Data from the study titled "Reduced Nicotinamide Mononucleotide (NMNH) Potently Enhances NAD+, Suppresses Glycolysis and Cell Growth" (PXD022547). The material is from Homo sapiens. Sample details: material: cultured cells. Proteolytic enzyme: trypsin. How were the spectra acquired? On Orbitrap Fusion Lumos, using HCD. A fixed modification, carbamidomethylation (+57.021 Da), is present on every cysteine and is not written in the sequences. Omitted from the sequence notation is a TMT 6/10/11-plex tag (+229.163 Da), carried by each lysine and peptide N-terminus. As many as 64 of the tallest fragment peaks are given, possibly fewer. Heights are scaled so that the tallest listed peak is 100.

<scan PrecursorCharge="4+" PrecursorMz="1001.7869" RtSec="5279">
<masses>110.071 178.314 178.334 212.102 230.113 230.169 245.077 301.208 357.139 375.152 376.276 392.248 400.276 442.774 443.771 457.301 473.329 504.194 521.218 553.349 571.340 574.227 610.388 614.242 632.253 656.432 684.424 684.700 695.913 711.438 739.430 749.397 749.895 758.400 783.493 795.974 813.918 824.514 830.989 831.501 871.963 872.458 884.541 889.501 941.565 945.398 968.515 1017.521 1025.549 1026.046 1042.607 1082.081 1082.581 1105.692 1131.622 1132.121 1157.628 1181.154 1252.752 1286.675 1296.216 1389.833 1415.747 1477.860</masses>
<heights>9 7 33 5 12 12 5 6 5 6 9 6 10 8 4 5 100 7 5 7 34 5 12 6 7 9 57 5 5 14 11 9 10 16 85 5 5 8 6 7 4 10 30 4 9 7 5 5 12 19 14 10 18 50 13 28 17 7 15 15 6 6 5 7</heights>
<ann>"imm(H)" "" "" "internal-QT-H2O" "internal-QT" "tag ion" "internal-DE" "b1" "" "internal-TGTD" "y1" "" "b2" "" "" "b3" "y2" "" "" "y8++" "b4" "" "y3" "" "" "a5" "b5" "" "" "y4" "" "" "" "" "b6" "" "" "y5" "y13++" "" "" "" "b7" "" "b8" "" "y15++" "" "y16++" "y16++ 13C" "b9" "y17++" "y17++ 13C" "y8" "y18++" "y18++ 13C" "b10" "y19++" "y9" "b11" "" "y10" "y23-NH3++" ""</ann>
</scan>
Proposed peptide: AVGNIVTGTDEQTQVVLNCDALSHFPALLTHPK
Reliability: very high, 99%
Formula: C171[13C]8H289N45[15N]2O54S | Precursor mass error: -1.4 ppm | Backbone bonds with an ion: 25 of 32 | Species: Homo sapiens | Measured neutral mass: 4003.118 Da | Stretches of unproven order: Q12-Q14, C19-D20, A21-S23, P26-L28